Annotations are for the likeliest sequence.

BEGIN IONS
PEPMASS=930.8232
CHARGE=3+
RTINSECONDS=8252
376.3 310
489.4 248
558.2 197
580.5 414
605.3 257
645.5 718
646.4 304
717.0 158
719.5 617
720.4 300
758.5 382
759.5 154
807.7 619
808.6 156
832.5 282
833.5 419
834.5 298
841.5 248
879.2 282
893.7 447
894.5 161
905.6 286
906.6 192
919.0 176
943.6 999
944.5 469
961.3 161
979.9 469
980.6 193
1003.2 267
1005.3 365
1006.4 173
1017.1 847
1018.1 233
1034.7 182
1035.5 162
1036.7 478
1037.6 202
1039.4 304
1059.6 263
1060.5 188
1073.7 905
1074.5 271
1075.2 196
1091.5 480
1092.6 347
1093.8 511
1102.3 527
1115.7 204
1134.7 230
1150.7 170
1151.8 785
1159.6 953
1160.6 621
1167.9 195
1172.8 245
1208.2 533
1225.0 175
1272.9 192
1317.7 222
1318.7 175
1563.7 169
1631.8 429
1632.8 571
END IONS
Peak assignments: 376.3 = y1 +K[TMT6plex], 489.4 = y2 +L, 645.5 = y4 +GV, 758.5 = y5 +L, 905.6 = y6 +F, 1034.7 = y7 +E, 1091.5 = y8 +G, 893.7 = y13^2, 979.9 = y15^2 +GD, 1093.8 = y17^2 +LD, 1225.0 = y19^2 +FD, 605.3 = b3 +[TMT6plex]-IFD, 833.5 = b5 +LD, 1134.7 = b8 +GDE, 879.2 = b13^2, 943.6 = b14^2 +E, 1017.1 = b15^2 +F, 1073.7 = b16^2 +L, 1102.3 = b17^2 +G, 1151.8 = b18^2 +V, 1208.2 = b19^2 +L, 841.5 = b12-H2O^2, 646.4 = y4 M+1, 759.5 = y5 M+1, 906.6 = y6 M+1, 1092.6 = y8 M+1
Best candidate: [TMT6plex]-IFDLDGDEC[Nethylmaleimide]LSHGEFLGVLK[TMT6plex] [99%]
PTMs: a TMT 6/10/11-plex tag on the N-terminus, N-ethylmaleimide on C9 and a TMT 6/10/11-plex tag on K20
Chemical formula: C121[13C]8H198N26[15N]2O38S
Matched intensity: 50%
Bond coverage: 13 of 19
Precursor neutral mass: 2789.448 Da
Order not shown by the fragments: F2-D3, L4-D5, G6-D7, C9-H12

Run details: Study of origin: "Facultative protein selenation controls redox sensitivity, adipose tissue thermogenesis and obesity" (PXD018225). The biological source of the sample is Mus musculus. Digestion enzyme: trypsin. Fragmentation by CID; spectra measured on LTQ Orbitrap Velos. Fragment m/z values are accurate only to about 0.5.